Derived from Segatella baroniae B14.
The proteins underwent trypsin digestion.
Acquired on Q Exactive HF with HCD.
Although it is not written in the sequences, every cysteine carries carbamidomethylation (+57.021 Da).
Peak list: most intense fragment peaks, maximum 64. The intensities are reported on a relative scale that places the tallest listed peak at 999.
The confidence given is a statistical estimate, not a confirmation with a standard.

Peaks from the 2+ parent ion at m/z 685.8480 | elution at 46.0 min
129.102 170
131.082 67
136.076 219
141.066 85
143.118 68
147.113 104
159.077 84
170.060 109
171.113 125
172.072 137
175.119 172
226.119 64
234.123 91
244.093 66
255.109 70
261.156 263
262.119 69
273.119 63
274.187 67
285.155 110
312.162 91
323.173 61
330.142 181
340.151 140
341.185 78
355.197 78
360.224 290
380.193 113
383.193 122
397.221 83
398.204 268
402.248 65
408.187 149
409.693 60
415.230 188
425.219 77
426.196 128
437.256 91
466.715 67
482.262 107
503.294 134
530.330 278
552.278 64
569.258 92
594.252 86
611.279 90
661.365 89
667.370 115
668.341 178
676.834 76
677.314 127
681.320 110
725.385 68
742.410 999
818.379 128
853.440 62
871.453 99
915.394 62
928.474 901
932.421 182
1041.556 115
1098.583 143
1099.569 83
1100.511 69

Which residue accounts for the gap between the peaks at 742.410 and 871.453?
Gap of 129.043 observed, consistent with residue mass 129.043 for glutamate (E).

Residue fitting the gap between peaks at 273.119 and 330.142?
Between the peaks lies a gap of 57.023, matching glycine (G), for which the residue mass is 57.021.

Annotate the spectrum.
ion	m/z
y1-18	129.102
a2	131.082
b2-18	141.066
int(GL-28)	143.118
y1	147.113
b2	159.077
int(GL)	171.113
int(NG)	172.072
b3-18	255.109
y2	261.156
b3	273.119
int(NGL)	285.155
b4	330.142
y3	360.224
int(PDGI)	383.193
b5-18	425.219
b5-17	426.196
int(PDGIV)	482.262
y5	530.330
b7-18	611.279
y7-17	725.385
y7	742.410
y8-18	853.440
y8	871.453
y9	928.474
y10	1041.556
y11	1098.583

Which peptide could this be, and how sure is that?
#1 GTNGLGEPDGIVNK	confident, 99%

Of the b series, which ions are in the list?
b2, b3 and b4.